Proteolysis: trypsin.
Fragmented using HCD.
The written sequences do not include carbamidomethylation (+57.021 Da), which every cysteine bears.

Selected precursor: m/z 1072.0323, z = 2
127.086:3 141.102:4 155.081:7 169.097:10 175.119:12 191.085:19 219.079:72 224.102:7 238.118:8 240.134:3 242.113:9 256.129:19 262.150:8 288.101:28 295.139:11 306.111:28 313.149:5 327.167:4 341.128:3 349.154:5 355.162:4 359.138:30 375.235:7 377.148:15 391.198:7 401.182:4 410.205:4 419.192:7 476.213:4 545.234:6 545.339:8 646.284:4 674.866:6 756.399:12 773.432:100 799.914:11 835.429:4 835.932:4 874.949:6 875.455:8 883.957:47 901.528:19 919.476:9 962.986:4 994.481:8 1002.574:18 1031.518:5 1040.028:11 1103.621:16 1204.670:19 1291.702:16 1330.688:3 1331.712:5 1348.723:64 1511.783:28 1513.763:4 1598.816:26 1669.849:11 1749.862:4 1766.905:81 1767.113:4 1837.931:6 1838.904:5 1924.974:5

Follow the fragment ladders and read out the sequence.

Precursor m/z 1072.0323 at 2+ works out to 2142.050 Da neutral mass.

The y series is read from the C-terminus and starts from water plus a proton (19.018):
y1 175.119: +156.101 = R
y2 262.150: +87.031 = S
y3 375.235: +113.085 = L/I
y5 545.339: +170.104 = a gap (could be A + V, or G + L/I, in either order)
y7 773.432: +228.093 = a gap (could be D + L/I, or E + V, or M + P, or N + N, in either order)
y8 901.528: +128.096 = K
y9 1002.574: +101.046 = T
y10 1103.621: +101.047 = T
y11 1204.670: +101.049 = T
y12 1291.702: +87.032 = S
y13 1348.723: +57.021 = G
y14 1511.783: +163.060 = Y
y15 1598.816: +87.033 = S
y16 1669.849: +71.033 = A
y17 1766.905: +97.056 = P
y18 1837.931: +71.026 = A
y19 1924.974: +87.043 = S
Subtract the last y ion from the whole peptide (MH+): 218.08 = a gap (could be A + M(+15.99), or M + S, in either order)

b ladder, starting at 1.007 for a proton, read from the N-terminus:
b2 219.079: +218.072 = a gap (could be A + M(+15.99), or M + S, in either order)
b3 306.111: +87.032 = S
b4 377.148: +71.037 = A
b6 545.234: +168.086 = a gap (could be A + P, in either order)

These steps get as far as <gap 218.072>SAPASYGSTTTK<gap 228.093><gap 170.104>LSR, leaving the gaps open. Each L may be isoleucine.

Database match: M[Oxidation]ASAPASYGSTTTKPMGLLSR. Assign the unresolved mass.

218.072 = M[Oxidation]A (calculated 218.073)
228.093 = PM (calculated 228.093)
170.104 = GL (calculated 170.106)
Whole peptide: calculated 2142.045 Da, measured 2142.050.

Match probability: 0.99
Assigned peaks: y7 (773.432); y17 (1766.905); b2 (219.079); y13 (1348.723); y17++ (883.957); b4-H2O (359.138); b3 (306.111); y14 (1511.783); b3-H2O (288.101); y15 (1598.816); int(SAP) (256.129); y11 (1204.670); y8 (901.528); a2 (191.085); y9 (1002.574); y10 (1103.621); y12 (1291.702); b4 (377.148); y1 (175.119); y14++ (756.399); y15++ (799.914); y16 (1669.849); precursor-CH4SO++ (1040.028); int(AP) (169.097); y18++ (919.476); b3-CH4SO (242.113); y17-H2O++ M+1 (875.455); y5 (545.339); int(SAP-H2O) (238.118); y2 (262.150); b2-CH4SO (155.081); int(PASY) (419.192); y3 (375.235); y13++ (674.866); y17-H2O++ (874.949); b6 (545.234); y18 (1837.931); b4-CH4SO (313.149); a4 (349.154); y19 (1924.974); y19++ (962.986); y16++ M+1 (835.932); int(PASYG) (476.213); int(AP-CO) (141.102); int(ASAP) (327.167); b5-CH4SO (410.205); y16++ (835.429); int(APA) (240.134)